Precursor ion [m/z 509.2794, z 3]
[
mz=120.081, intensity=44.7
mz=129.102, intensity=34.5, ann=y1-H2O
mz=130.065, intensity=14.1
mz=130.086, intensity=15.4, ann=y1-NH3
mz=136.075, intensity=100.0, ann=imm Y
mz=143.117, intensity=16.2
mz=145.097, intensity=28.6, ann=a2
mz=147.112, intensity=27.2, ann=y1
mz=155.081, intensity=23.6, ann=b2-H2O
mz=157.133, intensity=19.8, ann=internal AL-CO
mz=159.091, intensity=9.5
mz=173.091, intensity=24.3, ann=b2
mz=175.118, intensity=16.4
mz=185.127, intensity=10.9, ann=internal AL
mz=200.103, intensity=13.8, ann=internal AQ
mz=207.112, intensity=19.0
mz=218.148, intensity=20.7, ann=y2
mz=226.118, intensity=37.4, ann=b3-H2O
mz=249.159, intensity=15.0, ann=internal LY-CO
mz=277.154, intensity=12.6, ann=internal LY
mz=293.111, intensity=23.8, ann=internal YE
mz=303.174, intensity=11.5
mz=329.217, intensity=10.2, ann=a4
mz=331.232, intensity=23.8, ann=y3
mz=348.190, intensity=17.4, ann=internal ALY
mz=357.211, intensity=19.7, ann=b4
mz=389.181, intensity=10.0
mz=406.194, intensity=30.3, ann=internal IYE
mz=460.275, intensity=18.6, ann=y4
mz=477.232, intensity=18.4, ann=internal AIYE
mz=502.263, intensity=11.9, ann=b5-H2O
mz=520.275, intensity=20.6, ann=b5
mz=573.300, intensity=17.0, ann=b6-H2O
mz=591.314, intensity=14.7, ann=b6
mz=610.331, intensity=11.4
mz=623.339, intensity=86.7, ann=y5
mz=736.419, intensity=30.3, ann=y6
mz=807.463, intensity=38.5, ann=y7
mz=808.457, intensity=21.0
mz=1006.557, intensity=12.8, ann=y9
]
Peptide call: ATALYAQAIYELAK
ID confidence: 99%
Modifications: none
Molecular formula: C71H112N16O21
Monoisotopic mass: 1524.8188 Da
Precursor error: -1.6 ppm
Bonds covered: 11 of 13
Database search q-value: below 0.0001
Source protein: Dipeptidase PepV (BATR1942_12795, A0ABN3ZEQ4)
Protein positions: 450-463
Protein's organism: Bacillus atrophaeus
Neutral mass: 1524.816 Da
Residues the ladder does not order: A1-T2, A3-L4

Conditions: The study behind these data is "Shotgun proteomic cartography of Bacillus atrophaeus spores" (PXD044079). Sampled organism(s): Bacillus atrophaeus ATCC 9372. Conditions of this sample: strain: ATCC 9372; material: spores; extract: SDS-PAGE single band, trypsin digest. Digestion: trypsin. The instrument in this experiment was Q Exactive HF.